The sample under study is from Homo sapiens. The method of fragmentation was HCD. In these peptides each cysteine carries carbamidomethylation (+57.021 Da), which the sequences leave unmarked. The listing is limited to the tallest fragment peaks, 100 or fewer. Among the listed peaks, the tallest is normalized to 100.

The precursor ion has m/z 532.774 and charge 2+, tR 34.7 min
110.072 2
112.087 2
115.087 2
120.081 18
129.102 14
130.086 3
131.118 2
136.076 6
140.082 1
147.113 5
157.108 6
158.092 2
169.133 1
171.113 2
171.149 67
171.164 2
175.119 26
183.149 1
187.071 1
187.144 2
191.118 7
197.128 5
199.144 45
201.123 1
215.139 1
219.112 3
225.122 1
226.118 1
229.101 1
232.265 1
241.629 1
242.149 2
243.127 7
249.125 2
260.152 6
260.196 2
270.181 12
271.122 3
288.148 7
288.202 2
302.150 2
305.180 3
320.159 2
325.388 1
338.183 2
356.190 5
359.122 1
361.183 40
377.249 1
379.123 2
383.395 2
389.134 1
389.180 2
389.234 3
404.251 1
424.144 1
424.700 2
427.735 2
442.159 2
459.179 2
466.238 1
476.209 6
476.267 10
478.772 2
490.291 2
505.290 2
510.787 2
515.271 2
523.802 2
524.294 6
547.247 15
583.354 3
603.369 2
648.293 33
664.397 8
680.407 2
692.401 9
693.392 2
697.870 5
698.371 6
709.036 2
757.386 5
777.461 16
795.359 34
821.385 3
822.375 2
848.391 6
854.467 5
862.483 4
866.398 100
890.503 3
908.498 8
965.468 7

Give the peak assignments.
175.119 y1 +R, 361.183 y3 +GE, 476.209 y4 +D, 547.247 y5 +A, 648.293 y6 +T, 795.359 y7 +F, 866.398 y8 +A, 965.468 y9 +V, 199.144 b2 +VV, 270.181 b3 +A, 157.108 y1-H2O, 158.092 y1-NH3, 459.179 y4-NH3, 389.180 y7-H2O++, 848.391 y8-H2O, 424.700 y8-H2O++, 171.149 a2, 171.113 internal-VA, 187.071 internal-AD, 191.118 internal-AF-CO, 219.112 internal-AF, 249.125 internal-FT, 302.150 internal-AFT-H2O, 320.159 internal-AFT, 112.087 imm(R-NH3), 120.081 imm(F)

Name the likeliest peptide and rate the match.
VVAFTADGER (prob. 99%)